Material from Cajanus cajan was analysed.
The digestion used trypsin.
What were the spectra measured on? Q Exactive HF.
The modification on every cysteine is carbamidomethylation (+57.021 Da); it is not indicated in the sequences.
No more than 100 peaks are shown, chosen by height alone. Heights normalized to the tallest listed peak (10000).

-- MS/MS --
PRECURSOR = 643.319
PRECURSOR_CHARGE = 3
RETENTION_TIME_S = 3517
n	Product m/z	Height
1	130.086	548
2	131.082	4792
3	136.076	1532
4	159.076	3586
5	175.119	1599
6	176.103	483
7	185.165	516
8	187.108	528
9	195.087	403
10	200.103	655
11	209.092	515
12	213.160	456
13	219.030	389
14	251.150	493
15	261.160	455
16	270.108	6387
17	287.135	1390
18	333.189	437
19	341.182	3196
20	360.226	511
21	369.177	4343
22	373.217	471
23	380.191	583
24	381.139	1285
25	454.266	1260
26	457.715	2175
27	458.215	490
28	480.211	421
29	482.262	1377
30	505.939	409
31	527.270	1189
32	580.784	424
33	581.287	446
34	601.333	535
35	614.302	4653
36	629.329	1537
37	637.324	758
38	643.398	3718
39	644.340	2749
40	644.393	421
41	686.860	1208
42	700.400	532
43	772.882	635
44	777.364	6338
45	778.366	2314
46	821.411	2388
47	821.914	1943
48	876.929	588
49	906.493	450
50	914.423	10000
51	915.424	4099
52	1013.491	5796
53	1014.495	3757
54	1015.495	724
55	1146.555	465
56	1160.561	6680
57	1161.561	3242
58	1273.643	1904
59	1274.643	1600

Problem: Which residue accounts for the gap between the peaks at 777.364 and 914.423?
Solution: The match is histidine (H): gap 137.059, residue mass 137.059.

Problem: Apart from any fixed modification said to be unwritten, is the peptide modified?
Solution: None to report.

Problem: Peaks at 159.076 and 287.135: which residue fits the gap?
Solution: Taking the difference yields 128.059, in agreement with glutamine (Q), residue mass 128.059.

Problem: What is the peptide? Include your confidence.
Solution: SAQPGDVLFVHYSGHGTR, 99%

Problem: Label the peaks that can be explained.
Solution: 175.119 y1, 333.189 y3, 527.270 y5, 614.302 y6, 777.364 y7, 914.423 y8, 457.715 y8^2+, 1013.491 y9, 1160.561 y10, 580.784 y10^2+, 1273.643 y11, 637.324 y11^2+, 686.860 y12^2+, 772.882 y14^2+, 821.411 y15^2+, 159.076 b2, 287.135 b3, 876.929 y16-NH3^2+, 270.108 b3-NH3, 131.082 a2, 185.165 int(VL-CO), 195.087 int(GH), 200.103 int(AQ), 213.160 int(VL), 261.160 int(LF), 360.226 int(VLF), 369.177 int(PGDV), 482.262 int(PGDVL), 629.329 int(PGDVLF), 136.076 imm(Y), 458.215 y8^2+ isotope, 581.287 y10^2+ isotope, 778.366 y7 isotope, 821.914 y15^2+ isotope, 915.424 y8 isotope, 1014.495 y9 isotope, 1015.495 y9 2nd isotope, 1161.561 y10 isotope, 1274.643 y11 isotope

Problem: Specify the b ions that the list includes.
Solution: b2 and b3.